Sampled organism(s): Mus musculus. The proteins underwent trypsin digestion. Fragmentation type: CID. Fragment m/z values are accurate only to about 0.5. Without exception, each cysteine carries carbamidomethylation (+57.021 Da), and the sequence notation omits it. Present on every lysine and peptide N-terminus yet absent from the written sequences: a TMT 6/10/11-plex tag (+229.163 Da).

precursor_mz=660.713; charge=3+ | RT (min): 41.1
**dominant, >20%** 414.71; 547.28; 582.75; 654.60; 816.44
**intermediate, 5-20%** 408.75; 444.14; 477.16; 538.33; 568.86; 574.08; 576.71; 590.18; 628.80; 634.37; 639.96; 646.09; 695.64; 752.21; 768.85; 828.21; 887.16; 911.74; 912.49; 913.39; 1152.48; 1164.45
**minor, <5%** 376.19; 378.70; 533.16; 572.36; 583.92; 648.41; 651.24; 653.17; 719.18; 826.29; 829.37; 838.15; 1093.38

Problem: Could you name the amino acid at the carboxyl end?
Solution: K (lysine).

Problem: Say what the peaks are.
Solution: 376.19 [y1 +K] | 477.16 [y2 +T] | 590.18 [y3 +L] | 719.18 [y4 +E] | 816.44 [y5 +P] | 408.75 [y5²⁺] | 1152.48 [y9] | 576.71 [y9²⁺] | 634.37 [y10²⁺ +D] | 768.85 [y12²⁺ +RL] | 826.29 [y13²⁺ +D] | 444.14 [b2 +VD] | 828.21 [b5 +RLD] | 414.71 [b5²⁺] | 1093.38 [b8 +GAH] | 547.28 [b8²⁺] | 1164.45 [b9 +A] | 582.75 [b9²⁺] | 695.64 [b11²⁺ +PE] | 752.21 [b12²⁺ +L] | 538.33 [b8-H2O²⁺] | 654.60 [prec-H2O³⁺] | 829.37 [b5 13C]

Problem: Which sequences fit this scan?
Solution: VDRLDGAHAPELTK (confidence 99%)

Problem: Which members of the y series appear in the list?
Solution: y1, y2, y3, y4, y5, y9, y10, y12 and y13.